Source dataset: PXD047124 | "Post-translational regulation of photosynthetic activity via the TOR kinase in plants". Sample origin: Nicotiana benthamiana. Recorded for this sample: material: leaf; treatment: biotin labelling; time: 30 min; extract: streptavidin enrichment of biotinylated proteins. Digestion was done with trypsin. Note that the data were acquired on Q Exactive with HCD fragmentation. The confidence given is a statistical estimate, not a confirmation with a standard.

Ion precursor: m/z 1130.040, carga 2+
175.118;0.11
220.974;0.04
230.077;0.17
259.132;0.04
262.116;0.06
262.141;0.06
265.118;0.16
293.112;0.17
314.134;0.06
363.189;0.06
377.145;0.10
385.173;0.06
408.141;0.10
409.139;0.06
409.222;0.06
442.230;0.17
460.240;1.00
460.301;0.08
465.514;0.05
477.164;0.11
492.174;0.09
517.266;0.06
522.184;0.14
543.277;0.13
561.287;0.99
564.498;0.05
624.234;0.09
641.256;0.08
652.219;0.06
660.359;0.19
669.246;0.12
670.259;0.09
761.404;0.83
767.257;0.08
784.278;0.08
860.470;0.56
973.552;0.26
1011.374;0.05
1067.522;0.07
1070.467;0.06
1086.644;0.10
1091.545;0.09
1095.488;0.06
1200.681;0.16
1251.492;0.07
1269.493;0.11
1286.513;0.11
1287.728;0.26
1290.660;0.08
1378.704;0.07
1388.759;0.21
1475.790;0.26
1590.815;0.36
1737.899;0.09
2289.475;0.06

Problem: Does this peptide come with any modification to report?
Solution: No, none.

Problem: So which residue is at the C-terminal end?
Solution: Residue: lysine (K).

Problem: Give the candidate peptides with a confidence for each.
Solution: {"YEDNFDSTSNLIVTVTPTDK": "99%"}

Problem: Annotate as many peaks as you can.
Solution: 230.077 [int DN], 262.116 [int NF], 262.141 [y2], 265.118 [a2], 293.112 [b2], 314.134 [int PTD], 363.189 [y3], 377.145 [int DNF], 408.141 [b3], 442.230 [y4-H2O], 460.240 [y4], 492.174 [int DNFD], 522.184 [b4], 543.277 [y5-H2O], 561.287 [y5], 641.256 [a5], 652.219 [b5-NH3], 660.359 [y6], 669.246 [b5], 761.404 [y7], 767.257 [b6-NH3], 784.278 [b6], 860.470 [y8], 973.552 [y9], 1086.644 [y10], 1200.681 [y11], 1269.493 [b11-NH3], 1286.513 [b11], 1287.728 [y12], 1388.759 [y13], 1475.790 [y14], 1590.815 [y15], 1737.899 [y16]